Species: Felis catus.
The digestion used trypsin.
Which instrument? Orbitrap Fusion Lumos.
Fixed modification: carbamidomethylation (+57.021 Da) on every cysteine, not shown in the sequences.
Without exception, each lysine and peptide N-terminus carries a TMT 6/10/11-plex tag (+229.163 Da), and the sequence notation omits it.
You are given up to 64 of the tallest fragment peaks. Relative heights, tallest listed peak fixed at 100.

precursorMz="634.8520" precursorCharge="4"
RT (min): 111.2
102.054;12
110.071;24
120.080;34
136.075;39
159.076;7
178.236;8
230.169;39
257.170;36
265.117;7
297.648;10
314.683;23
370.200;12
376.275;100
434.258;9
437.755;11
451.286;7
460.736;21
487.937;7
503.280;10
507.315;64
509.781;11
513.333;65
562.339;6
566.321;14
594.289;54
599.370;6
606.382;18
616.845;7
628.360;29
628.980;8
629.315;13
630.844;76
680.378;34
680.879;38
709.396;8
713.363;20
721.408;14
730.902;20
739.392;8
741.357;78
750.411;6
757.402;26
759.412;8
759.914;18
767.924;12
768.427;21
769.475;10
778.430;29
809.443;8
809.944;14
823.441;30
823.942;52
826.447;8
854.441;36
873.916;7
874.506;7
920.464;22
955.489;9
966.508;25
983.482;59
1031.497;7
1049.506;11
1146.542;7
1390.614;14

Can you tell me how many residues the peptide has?
The peptide is 18 residues long.

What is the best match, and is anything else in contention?
GDKDGSLEVTGQLGDVMK (prob. 99%)

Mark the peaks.
y1 376.275 | y2 507.315 | y3 606.382 | y4 721.408 | y5 778.430 | y12^2+ 759.914 | b4 874.506 | b4^2+ 437.755 | b6^2+ 509.781 | b7^2+ 566.321 | b8^2+ 630.844 | b9^2+ 680.378 | b10^2+ 730.902 | b11^2+ 759.412 | b12^2+ 823.441 | b11-18^2+ 750.411 | imm E 102.054 | tag ion 230.169 | b9^2+ M+1 680.879 | b12^2+ M+1 823.942
Another precursor seems to contribute: GFCFLEYEDHK (3+), giving b2 434.258 | y2 513.333 | b3 594.289 | y3 628.360 | b4 741.357 | y4 757.402 | b5 854.441 | y5 920.464 | b6 983.482 | y6 1049.506 | b7 1146.542 | b9 1390.614